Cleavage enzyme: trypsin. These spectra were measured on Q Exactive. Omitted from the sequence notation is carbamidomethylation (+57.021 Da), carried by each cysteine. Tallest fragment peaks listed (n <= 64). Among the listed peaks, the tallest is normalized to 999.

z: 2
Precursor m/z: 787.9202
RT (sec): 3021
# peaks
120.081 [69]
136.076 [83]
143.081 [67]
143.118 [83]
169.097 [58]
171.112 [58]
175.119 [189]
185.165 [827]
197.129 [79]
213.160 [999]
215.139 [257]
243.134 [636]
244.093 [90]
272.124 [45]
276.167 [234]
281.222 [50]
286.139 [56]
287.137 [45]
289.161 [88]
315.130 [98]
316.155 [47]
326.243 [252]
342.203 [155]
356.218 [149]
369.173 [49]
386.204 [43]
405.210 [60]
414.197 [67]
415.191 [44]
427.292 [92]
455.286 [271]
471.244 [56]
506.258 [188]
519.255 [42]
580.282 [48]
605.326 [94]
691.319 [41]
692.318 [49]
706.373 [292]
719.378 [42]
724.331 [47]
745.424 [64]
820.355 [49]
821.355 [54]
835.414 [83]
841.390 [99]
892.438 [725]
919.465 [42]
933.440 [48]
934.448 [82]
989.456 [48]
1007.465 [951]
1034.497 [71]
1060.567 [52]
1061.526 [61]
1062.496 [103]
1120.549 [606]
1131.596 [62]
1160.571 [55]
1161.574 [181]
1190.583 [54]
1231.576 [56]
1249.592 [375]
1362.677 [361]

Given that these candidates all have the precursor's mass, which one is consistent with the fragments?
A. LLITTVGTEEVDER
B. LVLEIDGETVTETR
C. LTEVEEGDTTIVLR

LVLEIDGETVTETR, candidate B.

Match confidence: almost certain, 99%
Peaks accounted for:
175.119 → y1
276.167 → y2
405.210 → y3
506.258 → y4
605.326 → y5
706.373 → y6
835.414 → y7
892.438 → y8
1007.465 → y9
1120.549 → y10
1249.592 → y11
1362.677 → y12
213.160 → b2
326.243 → b3
455.286 → b4
989.456 → y9-H2O
1231.576 → y11-H2O
185.165 → a2
427.292 → a4
215.139 → LE-CO internal
243.134 → LE internal
286.139 → IDG internal
342.203 → VLE internal
356.218 → LEI internal
471.244 → LEID internal